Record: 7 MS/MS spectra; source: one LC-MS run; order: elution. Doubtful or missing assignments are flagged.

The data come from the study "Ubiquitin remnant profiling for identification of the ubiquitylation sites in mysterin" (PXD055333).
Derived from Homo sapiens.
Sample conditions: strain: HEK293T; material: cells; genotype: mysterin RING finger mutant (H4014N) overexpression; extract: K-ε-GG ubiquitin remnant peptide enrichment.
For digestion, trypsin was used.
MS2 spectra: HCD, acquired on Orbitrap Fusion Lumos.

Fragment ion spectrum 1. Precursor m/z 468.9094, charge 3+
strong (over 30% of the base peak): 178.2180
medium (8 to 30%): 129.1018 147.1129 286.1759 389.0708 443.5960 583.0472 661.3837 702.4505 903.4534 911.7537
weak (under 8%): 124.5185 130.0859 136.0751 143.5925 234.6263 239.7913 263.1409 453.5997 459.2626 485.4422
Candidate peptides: unknown

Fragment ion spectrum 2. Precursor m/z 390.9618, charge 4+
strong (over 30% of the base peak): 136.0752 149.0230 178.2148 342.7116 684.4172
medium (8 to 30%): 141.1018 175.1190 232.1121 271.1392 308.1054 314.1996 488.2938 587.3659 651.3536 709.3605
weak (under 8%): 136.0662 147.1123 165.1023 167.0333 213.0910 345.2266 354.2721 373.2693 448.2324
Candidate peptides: no peptide assigned

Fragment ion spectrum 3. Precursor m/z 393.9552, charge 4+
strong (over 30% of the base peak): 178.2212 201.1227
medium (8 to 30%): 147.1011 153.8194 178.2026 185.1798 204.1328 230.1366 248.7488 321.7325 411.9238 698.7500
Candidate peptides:
  SLAEESQAVAQAVNR, probability 0.55
Assignments: 230.1366 (y4^2), 201.1227 (b2)

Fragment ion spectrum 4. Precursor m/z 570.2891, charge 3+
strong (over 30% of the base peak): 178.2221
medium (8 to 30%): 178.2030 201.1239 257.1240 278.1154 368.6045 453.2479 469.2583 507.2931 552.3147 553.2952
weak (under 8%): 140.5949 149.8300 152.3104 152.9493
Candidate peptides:
  HLFAPLK(gg)EYFAC(cam)V, probability 0.60
Assignments: 278.1154 (y2), 469.2583 (b4)

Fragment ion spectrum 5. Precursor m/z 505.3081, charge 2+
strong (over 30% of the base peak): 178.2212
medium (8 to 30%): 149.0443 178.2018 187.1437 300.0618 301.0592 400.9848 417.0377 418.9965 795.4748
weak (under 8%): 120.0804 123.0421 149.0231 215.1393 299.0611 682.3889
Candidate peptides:
  TLLGFFLAK, probability 0.75
Assignments: 682.3889 (y6), 795.4748 (y7), 215.1393 (b2), 187.1437 (a2), 120.0804 (imm(F))

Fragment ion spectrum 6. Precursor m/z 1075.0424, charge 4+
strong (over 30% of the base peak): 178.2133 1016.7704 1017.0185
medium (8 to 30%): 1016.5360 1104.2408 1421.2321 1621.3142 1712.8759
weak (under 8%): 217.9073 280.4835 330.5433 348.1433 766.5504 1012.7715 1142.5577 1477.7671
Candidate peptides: not identified

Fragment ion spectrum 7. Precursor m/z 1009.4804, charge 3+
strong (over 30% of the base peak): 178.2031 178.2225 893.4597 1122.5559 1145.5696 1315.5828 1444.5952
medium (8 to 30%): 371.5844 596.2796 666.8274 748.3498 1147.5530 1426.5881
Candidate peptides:
  K(gg)LMSANASDLPLNIEC(cam)FMNDLDVSSK, probability 0.60
Assignments: 1315.5828 (y11), 1444.5952 (y12), 1145.5696 (b10), 1426.5881 (y12-H2O)